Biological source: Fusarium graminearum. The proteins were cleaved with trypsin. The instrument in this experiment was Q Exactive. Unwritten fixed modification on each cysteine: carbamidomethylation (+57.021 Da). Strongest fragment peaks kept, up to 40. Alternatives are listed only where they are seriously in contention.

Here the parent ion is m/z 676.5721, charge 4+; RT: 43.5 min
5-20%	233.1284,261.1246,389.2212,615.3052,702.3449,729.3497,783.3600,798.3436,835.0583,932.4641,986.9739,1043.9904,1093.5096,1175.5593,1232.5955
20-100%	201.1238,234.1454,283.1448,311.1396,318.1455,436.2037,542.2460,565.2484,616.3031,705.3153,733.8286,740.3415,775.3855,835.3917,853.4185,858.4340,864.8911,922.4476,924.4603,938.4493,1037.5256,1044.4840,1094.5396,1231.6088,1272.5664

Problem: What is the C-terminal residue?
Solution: Lysine (K).

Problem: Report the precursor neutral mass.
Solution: The m/z less the proton mass (1.00728), all multiplied by 4, is 2702.259 Da.

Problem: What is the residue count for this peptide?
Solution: The peptide has 25 residues.

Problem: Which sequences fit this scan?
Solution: SIGPYVDEHFANAAHGVYPIESDSK
Chance of being right: 99%

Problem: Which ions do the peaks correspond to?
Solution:
201.1238 b2+
233.1284 internal PY-CO
234.1454 y2+
261.1246 internal PY
318.1455 internal GPY
436.2037 y4+
542.2460 internal PIESD
565.2484 y5+
616.3031 y11++
729.3497 y20+++
775.3855 y7+
835.0583 y23+++
835.3917 y23+++ isotope
853.4185 y16++
938.4493 y8+
1037.5256 y9+
1093.5096 y20++
1094.5396 y10+
1231.6088 y11+

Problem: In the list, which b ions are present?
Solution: b2.

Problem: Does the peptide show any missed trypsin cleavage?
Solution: Missed cleavages: none.